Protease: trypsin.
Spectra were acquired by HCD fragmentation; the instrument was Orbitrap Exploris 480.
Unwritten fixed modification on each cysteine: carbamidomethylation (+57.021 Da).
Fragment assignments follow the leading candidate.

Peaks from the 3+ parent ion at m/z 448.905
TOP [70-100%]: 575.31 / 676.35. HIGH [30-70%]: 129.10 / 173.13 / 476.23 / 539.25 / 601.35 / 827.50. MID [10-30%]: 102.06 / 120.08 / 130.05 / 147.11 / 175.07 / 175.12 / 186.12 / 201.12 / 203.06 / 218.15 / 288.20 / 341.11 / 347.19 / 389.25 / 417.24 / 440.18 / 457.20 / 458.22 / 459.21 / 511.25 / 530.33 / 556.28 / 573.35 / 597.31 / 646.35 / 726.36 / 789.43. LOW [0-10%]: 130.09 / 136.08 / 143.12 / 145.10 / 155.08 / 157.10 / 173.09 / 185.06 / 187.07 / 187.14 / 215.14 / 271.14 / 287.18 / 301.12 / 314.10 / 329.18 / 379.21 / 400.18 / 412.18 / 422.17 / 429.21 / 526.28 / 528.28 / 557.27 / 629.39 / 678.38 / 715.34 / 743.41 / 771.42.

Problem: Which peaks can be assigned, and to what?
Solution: y6+ (676.35), y5+ (575.31), a2+ (129.10), y4+ (476.23), b6-NH3+ (539.25), y2+ (218.15), b5-NH3+ (440.18), b5+ (457.20), y2-NH3+ (201.12), b6+ (556.28), y7+ (789.43), y4-H2O+ (458.22), imm E (102.06), y3+ (347.19), y1+ (147.11), y4-NH3+ (459.21), internal GNE (301.12), internal IT (215.14), a6+ (528.28), y3-H2O+ (329.18), b2+ (157.10), b4+ (400.18), b3+ (271.14), a5+ (429.21), internal IT-CO (187.14), y7-H2O+ (771.42), internal EG (187.07), y1-NH3+ (130.09)

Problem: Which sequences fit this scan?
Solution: VGNEGVITVEEAK
Chance of being right: 99%
Probably co-isolated: ATEAFFGR (2+), giving b2+ (173.09), y1+ (175.12), y3+ (379.21), y4+ (526.28), y5+ (597.31), y6+ (726.36)